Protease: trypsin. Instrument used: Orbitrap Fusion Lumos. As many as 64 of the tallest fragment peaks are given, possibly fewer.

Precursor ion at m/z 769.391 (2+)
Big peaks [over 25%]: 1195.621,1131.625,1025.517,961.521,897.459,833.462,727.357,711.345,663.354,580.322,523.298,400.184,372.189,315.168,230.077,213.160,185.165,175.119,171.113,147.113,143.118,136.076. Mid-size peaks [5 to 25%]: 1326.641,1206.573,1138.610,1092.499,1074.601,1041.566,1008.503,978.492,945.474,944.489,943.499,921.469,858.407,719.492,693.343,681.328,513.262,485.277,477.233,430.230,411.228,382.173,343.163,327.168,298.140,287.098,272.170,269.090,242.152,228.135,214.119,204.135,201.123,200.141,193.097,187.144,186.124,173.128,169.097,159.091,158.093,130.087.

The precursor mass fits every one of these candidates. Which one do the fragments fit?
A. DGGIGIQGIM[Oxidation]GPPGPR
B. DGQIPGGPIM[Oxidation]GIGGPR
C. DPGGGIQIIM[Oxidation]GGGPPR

DGGIGIQGIM[Oxidation]GPPGPR, labeled A.

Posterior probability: 0.90
Fragment assignments: 158.09 y1-NH3; 175.12 y1; 228.14 int GGI; 230.08 b3; 272.17 y2; 315.17 a4; 343.16 b4; 372.19 a5; 382.17 b5-H2O; 400.18 b5; 513.26 b6; 523.30 y5; 580.32 y6; 663.35 y7-CH4SO; 681.33 b8-NH3; 727.36 y7; 833.46 y9-CH4SO; 897.46 y9; 961.52 y10-CH4SO; 1008.50 y10-NH3; 1025.52 y10; 1074.60 y11-CH4SO; 1131.63 y12-CH4SO; 1138.61 y11; 1195.62 y12